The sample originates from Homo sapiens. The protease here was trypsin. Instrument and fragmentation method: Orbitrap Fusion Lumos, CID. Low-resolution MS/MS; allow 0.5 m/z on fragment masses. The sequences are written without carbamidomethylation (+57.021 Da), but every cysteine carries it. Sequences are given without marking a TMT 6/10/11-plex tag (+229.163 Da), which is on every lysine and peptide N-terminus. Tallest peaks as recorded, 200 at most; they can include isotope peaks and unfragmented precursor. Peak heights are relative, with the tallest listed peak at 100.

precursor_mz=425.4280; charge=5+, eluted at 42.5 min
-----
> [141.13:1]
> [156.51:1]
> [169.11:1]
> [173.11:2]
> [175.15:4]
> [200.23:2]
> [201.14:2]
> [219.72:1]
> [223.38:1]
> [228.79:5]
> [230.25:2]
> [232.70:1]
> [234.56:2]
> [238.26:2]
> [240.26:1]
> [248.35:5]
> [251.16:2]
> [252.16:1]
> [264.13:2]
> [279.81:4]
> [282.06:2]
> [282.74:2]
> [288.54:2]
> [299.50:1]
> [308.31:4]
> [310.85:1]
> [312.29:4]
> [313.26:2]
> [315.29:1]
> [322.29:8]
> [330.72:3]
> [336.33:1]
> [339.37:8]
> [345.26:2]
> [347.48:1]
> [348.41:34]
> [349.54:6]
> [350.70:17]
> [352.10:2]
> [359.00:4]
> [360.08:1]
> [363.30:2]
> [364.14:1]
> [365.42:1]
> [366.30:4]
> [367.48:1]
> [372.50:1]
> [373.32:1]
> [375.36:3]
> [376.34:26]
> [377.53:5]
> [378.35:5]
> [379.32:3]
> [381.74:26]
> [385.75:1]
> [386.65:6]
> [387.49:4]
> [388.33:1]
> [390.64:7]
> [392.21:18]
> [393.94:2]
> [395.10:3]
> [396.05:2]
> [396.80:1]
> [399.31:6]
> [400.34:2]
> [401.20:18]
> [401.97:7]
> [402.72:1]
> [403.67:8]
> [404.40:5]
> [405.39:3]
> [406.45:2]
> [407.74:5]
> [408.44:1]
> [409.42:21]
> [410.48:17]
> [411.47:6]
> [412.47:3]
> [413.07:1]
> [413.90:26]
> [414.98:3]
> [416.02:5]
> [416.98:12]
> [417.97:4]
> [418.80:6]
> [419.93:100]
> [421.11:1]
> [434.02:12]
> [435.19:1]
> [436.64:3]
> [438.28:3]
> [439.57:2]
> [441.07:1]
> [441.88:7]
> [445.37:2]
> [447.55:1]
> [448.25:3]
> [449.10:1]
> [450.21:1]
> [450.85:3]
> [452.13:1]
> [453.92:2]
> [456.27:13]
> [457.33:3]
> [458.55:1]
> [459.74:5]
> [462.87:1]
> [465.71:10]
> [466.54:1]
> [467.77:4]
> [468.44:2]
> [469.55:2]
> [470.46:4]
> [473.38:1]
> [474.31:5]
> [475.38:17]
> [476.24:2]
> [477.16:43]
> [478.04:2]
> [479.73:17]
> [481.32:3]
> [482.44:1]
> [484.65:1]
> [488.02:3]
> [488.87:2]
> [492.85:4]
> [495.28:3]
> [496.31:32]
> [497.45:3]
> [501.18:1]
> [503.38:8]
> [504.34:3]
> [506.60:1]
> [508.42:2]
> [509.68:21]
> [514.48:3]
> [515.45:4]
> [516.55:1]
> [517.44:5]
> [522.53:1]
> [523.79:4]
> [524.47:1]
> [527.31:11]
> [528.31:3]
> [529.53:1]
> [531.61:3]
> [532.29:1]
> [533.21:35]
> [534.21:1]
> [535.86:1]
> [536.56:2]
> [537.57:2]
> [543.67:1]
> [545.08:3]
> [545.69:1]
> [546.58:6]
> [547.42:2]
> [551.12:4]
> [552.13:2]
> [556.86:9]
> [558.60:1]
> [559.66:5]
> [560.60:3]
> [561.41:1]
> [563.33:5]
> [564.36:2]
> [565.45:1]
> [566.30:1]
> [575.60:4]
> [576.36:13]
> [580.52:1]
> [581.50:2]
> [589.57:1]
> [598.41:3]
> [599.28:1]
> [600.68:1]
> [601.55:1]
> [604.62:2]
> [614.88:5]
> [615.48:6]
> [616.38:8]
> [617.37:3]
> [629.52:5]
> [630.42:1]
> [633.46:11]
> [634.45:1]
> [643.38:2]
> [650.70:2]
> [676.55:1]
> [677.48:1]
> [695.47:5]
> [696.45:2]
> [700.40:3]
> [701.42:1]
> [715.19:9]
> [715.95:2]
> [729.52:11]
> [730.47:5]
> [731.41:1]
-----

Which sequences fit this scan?
1. CLLLHPAGHAEPAAGSHR	0.99

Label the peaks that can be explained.
175.15 y1; 312.29 y2; 348.41 y7^2; 399.31 y3; 400.34 y3+i; 419.93 y13^3; 434.02 b5^2 or b10^3; 456.27 y4; 457.33 y4+i; 465.71 y14^3; 475.38 a2; 477.16 b11^3; 527.31 y5; 528.31 y5+i; 533.21 b13^3; 556.86 b14^3; 616.38 b3; 617.37 b3+i; 695.47 y7; 696.45 y7+i; 715.19 b11^2; 729.52 b4; 730.47 b4+i

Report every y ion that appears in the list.
y1, y2, y3, y4, y5, y7, y13 and y14.